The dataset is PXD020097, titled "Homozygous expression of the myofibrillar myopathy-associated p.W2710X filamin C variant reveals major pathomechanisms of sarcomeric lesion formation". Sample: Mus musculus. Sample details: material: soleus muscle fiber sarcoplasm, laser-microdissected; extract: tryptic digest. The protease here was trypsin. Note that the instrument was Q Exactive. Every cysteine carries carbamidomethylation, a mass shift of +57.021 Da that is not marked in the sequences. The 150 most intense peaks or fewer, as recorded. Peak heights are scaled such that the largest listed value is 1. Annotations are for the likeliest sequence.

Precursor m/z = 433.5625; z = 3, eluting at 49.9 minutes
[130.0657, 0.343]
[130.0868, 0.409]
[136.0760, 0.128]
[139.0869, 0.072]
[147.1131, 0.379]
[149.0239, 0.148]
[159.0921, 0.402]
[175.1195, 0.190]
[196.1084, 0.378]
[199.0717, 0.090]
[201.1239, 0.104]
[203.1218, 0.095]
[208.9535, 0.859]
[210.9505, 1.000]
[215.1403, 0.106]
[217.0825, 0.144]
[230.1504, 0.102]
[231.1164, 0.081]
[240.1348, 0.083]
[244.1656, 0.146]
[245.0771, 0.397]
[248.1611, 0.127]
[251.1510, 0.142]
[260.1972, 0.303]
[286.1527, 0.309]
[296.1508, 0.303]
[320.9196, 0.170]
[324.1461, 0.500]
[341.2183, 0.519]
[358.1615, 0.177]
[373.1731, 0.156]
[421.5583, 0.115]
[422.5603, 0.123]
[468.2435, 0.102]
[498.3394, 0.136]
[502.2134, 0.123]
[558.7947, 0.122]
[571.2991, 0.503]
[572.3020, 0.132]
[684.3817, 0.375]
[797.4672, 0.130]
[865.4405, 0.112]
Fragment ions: 147.11 (y1), 248.16 (y2), 571.30 (y4), 286.15 (y4^2), 684.38 (y5), 797.47 (y6), 373.17 (b3), 502.21 (b4), 865.44 (b7), 130.09 (y1-NH3), 240.13 (b2-H2O), 230.15 (a2), 358.16 (internal DEL), 159.09 (imm W), 572.30 (y4 iso1)
Likeliest peptide: (fo)-TKDELLHWTK - 0.60; alternatively TK(fo)DELLHWTK - 0.25
The site of the modification is ambiguous.
From protein: Titin (Ttn, A2ASS6) | Location: 2040-2049